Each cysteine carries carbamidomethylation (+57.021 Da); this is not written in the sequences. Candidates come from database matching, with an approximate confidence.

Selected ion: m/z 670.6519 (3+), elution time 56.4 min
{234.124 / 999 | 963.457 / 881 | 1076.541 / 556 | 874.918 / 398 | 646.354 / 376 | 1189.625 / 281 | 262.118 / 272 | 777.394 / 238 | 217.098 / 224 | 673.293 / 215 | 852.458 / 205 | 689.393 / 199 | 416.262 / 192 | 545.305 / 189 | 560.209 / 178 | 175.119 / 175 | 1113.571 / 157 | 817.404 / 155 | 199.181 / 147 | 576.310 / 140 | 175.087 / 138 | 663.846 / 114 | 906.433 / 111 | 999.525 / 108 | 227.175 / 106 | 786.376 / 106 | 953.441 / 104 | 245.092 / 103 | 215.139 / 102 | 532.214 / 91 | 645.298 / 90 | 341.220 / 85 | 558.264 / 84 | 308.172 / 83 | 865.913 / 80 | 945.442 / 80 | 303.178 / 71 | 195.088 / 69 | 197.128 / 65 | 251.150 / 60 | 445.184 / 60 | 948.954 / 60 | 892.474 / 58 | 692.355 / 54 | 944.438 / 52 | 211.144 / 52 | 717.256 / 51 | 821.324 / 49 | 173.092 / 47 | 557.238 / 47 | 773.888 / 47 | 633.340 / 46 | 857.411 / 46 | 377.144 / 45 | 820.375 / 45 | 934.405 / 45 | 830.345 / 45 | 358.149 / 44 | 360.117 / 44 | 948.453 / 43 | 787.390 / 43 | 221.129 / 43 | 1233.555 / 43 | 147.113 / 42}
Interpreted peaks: y1 (175.119), int GH (195.088), int LI-CO (199.181), int LI (227.175), a2 (234.124), b2-NH3 (245.092), int HL (251.150), b2 (262.118), y2 (303.178), int GHL (308.172), int YGH (358.149), b3-NH3 (360.117), b3 (377.144), y3 (416.262), int SYGH (445.184), y4 (545.305), y5 (646.354), y11²⁺ (663.846), y12²⁺ (692.355), y13²⁺ (773.888), y6 (777.394), y14²⁺ (817.404), b7 (821.324), y15-H2O²⁺ (865.913), y15²⁺ (874.918), y7 (906.433), b8 (934.405), y8-H2O (945.442), y16²⁺ (948.453), y16²⁺+i (948.954), y8 (963.457), y9 (1076.541), y10 (1189.625), b11 (1233.555)
Candidate: NFDSYGHLIGEMTELQR [0.99]
Elemental formula: C87H132N24O29S
Share of listed intensity explained: 68%
Backbone bonds with an ion: 16 of 16
Source protein: Selenide, water dikinase (selD, Q7N406)
Neutral mass: 2008.934 Da
Order not fixed by the main ion series: none

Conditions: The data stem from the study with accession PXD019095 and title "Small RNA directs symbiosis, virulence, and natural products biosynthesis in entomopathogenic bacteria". Species of origin: Photorhabdus laumondii. Protease for the digest: trypsin. MS instrument: Q Exactive.